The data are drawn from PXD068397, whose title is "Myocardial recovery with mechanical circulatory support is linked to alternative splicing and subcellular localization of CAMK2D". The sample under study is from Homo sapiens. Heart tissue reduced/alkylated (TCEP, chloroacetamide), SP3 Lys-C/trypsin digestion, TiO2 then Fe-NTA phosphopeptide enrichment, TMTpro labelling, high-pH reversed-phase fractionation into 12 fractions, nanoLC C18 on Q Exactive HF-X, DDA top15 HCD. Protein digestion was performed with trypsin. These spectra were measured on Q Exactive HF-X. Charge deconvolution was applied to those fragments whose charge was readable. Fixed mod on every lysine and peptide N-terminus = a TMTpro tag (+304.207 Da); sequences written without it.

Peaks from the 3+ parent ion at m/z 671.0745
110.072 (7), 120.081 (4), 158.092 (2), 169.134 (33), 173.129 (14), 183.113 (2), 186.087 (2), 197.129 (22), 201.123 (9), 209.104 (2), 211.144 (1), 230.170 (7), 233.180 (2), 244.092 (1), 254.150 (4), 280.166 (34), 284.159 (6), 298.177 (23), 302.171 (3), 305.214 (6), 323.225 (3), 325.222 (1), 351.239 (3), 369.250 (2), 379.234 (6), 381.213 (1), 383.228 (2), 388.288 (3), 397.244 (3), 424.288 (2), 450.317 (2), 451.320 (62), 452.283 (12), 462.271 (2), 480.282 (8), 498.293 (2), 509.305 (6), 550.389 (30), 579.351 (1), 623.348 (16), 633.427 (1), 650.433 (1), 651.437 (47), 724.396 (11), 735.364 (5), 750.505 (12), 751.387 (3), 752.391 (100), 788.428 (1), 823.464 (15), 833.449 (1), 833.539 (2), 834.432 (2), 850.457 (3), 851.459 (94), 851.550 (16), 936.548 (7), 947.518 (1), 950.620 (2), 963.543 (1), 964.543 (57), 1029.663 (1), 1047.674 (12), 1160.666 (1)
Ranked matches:
  FGNEVIPVTVTVK (99%)
PTMs: only the fixed ones | Formula: C81[13C]14H157N17[15N]4O25 | Bond coverage: 12 of 12 | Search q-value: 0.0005 | Source protein: Acetyl-CoA acetyltransferase, mitochondrial (ACAT1, P24752) | Protein positions: 231-243 | Protein's organism: Homo sapiens | Observed mass: 2010.202 Da
Peaks accounted for: y1 451.320, y2 550.389, y3 651.437, y4 750.505, y5 851.550, y6 950.620, y7 1047.674, b1 452.283, b2 509.305, b3 623.348, b4 752.391, b5 851.459, b6 964.543, b8 1160.666, y3-H2O 633.427, y5-H2O 833.539, y7-H2O 1029.663, b4-NH3 735.364, b5-H2O 833.449, b5-NH3 834.432, b6-NH3 947.518, a1 424.288, a4 724.396, a5 823.464, a6 936.548, internal PV-CO 169.134, internal VT-CO 173.129, internal VT-H2O 183.113, internal PV 197.129, internal VT 201.123, internal IP 211.144, internal NE 244.092, internal PVT-H2O 280.166, internal TVT-H2O 284.159, internal PVT 298.177, internal TVT 302.171, internal PVTV 397.244, internal PVTVT 498.293, F immonium 120.081, cleaved tag 305.214